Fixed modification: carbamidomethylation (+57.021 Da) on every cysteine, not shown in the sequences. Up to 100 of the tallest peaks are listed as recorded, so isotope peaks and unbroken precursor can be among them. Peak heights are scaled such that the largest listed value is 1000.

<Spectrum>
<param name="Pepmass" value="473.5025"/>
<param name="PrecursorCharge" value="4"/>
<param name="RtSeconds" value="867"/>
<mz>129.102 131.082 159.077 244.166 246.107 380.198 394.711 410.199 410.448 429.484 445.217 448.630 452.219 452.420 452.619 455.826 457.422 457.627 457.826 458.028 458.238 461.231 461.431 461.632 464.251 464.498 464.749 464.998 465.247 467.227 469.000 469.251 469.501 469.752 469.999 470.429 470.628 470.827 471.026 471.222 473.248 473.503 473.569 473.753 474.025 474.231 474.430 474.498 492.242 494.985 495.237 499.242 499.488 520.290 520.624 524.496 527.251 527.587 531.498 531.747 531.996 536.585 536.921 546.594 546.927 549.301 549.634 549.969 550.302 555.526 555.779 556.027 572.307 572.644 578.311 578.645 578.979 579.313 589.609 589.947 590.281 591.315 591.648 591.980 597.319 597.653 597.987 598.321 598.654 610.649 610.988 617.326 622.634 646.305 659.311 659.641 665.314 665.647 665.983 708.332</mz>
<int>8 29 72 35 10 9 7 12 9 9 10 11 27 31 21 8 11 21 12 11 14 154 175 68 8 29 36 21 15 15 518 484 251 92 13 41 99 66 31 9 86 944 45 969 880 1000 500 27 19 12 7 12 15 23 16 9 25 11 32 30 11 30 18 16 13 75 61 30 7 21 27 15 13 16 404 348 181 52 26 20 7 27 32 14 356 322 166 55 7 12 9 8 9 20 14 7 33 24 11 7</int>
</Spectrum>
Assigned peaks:
  129.102 y1-H2O+
  131.082 a2+
  159.077 b2+
  246.107 b3+
  394.711 y8++
  464.251 b10-H2O++
  464.749 b10-NH3++
  465.247 b10-NH3++ 13C
  469.000 parent-H2O++++
  469.251 parent-NH3++++
  469.501 parent-NH3++++ 13C
  469.752 parent-NH3++++ 13C2
  469.999 parent-NH3++++ 13C3
  473.503 parent++++
  473.753 parent++++ 13C
  520.290 y16+++
  520.624 y16+++ 13C
  549.301 y17+++
  549.634 y17+++ 13C
  549.969 y17+++ 13C2
  550.302 y17+++ 13C3
  578.311 y18+++
  578.645 y18+++ 13C
  578.979 y18+++ 13C2
  579.313 y18+++ 13C3
  597.319 y19+++
  597.653 y19+++ 13C
  597.987 y19+++ 13C2
  598.321 y19+++ 13C3
Peptide matches:
1. TGSSARVTGKTGPSAEVTGK [85%]
Modifications: none
Chemical formula: C77H135N25O30
Error: +0.1 ppm
Matched intensity: 57%
Neutral mass: 1889.981 Da
Residues whose order the peaks leave open: A5-G12, P13-K20

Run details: The sample: run type: standard. Fragmentation was carried out by HCD. The sample consists of synthetic peptides.